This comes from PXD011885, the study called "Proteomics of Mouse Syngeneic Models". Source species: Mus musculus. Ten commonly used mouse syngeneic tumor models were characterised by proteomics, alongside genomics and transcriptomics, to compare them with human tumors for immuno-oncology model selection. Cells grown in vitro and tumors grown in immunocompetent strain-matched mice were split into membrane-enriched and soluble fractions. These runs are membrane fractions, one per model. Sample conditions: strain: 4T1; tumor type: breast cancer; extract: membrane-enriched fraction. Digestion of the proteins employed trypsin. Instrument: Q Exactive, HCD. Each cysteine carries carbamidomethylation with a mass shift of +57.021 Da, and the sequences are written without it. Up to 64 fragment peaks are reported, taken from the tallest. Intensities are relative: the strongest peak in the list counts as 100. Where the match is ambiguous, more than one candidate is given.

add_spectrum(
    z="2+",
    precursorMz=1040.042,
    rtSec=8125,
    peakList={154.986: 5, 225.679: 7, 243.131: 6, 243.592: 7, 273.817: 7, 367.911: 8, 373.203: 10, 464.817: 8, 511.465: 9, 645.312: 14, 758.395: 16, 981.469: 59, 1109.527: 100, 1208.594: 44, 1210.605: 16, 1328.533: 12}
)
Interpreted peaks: 645.312 (b6), 758.395 (b7), 981.469 (y8), 1109.527 (y10), 1208.594 (y11)
Putative IDs: {"DTITDVLLVGAPTYMNDLK": "90%"}
Elemental formula: C92H151N21O31S
Explained intensity: 71%
Backbone bonds with an ion: 5 of 18
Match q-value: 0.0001
From protein: Integrin alpha-2 (Itga2, Q62469)
Protein's organism: Mus musculus
Precursor neutral mass: 2078.069 Da